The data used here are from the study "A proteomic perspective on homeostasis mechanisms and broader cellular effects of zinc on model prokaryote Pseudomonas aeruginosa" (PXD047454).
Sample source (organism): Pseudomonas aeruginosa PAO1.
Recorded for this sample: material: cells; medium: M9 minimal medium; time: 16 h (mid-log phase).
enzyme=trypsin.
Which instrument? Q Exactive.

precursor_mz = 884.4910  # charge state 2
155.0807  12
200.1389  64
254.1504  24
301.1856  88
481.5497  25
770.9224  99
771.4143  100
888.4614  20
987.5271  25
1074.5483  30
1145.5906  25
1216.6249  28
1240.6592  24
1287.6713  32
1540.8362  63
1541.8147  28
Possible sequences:
1) KVPGVAAASVNLASEQAR	90%
Molecular formula: C75H130N24O25
Calculated mass: 1766.9639 Da
Mass error: +2.0 ppm
Bond coverage: 7 of 17
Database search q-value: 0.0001
Protein: P-type Cu(2+) transporter (PA3920, Q9HX93)
Residues: 31-48
Residues whose order the peaks leave open: K1-V2, P3-V5, N11-R18
Peaks accounted for: 155.0807: int(PG), 254.1504: int(VPG), 770.9224: y16++, 888.4614: y8, 987.5271: y9, 1074.5483: y10, 1145.5906: y11, 1216.6249: y12, 1287.6713: y13, 1540.8362: y16